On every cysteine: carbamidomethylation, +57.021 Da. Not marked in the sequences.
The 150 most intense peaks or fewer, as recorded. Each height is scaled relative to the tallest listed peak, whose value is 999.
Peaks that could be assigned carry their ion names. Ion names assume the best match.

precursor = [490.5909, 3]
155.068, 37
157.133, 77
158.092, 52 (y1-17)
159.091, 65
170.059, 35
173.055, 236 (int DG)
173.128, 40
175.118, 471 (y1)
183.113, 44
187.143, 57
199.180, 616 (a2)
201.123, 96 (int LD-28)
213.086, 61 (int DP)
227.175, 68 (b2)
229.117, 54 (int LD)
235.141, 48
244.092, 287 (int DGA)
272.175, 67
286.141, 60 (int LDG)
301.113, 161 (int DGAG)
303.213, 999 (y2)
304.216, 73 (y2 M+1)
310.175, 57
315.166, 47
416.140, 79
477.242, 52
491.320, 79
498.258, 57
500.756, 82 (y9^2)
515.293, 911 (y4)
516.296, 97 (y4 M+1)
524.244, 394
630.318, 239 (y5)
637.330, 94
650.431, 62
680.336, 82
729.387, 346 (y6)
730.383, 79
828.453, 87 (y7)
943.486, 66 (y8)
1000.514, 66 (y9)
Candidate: LLDGAGDVVDPDKR
Chance of being right: 99%
PTMs: none
Formula: C62H104N18O23
Calculated mass: 1468.7522 Da
Error: -0.9 ppm
Bond coverage: 9 of 13
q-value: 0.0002

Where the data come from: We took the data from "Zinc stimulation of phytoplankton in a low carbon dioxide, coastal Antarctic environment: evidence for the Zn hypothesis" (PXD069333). Experimental condition: organism: marine phytoplankton community (marine metagenome); material: seawater particulate biomass on GFF filter; setting: coastal Antarctic surface ocean, shipboard incubation. The peptides result from digestion with trypsin. MS used: Orbitrap Fusion.